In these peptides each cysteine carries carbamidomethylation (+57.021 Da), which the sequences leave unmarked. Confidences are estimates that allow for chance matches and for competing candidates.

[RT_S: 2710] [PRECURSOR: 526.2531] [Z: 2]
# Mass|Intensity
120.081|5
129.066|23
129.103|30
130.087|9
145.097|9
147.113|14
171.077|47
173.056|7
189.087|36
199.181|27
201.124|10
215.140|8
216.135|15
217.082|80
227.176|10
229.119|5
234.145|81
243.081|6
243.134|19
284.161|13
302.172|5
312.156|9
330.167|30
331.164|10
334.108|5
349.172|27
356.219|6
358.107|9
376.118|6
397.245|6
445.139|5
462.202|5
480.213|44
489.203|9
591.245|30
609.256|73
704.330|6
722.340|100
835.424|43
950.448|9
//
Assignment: TDIIEMDSK (confident)
Formula: C43H74N10O18S; Backbone bonds with an ion: 8 of 8; Protein's organism: Homo sapiens; Neutral mass: 1050.492 Da
What each peak is: 147.113 -> y1 | 234.145 -> y2 | 349.172 -> y3 | 480.213 -> y4 | 609.256 -> y5 | 722.340 -> y6 | 835.424 -> y7 | 950.448 -> y8 | 217.082 -> b2 | 330.167 -> b3 | 129.103 -> y1-H2O | 130.087 -> y1-NH3 | 216.135 -> y2-H2O | 331.164 -> y3-H2O | 462.202 -> y4-H2O | 591.245 -> y5-H2O | 704.330 -> y6-H2O | 312.156 -> b3-H2O | 189.087 -> a2 | 302.172 -> a3 | 199.181 -> int(II-CO) | 201.124 -> int(DI-CO) | 215.140 -> int(IE-CO) | 227.176 -> int(II) | 229.119 -> int(DI) | 243.134 -> int(IE) | 334.108 -> int(MDS) | 356.219 -> int(IIE) | 358.107 -> int(EMD-H2O) | 376.118 -> int(EMD) | 489.203 -> int(IEMD)

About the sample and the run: The sample originates from Homo sapiens. Precursors were fragmented using HCD.